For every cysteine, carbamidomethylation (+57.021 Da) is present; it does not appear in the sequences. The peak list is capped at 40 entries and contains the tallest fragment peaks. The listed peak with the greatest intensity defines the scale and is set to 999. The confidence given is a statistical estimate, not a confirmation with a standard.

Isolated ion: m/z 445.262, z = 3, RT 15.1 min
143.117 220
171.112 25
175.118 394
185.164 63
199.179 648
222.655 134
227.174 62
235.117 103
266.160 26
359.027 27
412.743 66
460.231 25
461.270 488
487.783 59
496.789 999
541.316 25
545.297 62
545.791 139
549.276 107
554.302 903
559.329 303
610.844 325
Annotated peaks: 175.118 (y1 +R), 222.655 (y3^2+ +LR), 559.329 (y4 +D), 412.743 (y6^2+ +HK), 461.270 (y7^2+ +P), 496.789 (y8^2+ +A), 554.302 (y9^2+ +D), 610.844 (y10^2+ +L), 227.174 (b2 +IL), 541.316 (y4-18), 487.783 (y8-18^2+), 545.297 (y9-18^2+), 545.791 (y9-17^2+), 199.179 (a2), 235.117 (PH internal), 266.160 (HK internal)
Best hit: ILDAPHKDLRR
Probability correct: 99%
Mods: none | Elemental formula: C58H100N20O16 | Monoisotopic mass: 1332.7626 Da | Matched intensity: 91% | Bonds covered: 8 of 10 | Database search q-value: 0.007 | Residues the ladder does not order: H6-K7, L9-R10

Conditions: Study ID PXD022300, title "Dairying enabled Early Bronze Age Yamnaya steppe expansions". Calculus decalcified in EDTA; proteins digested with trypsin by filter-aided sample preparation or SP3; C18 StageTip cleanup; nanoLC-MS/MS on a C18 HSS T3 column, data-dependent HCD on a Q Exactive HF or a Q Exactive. Recorded for this sample: organism: Homo sapiens; material: dental calculus (ancient). Digestion protease: trypsin. The instrument used was Q Exactive HF.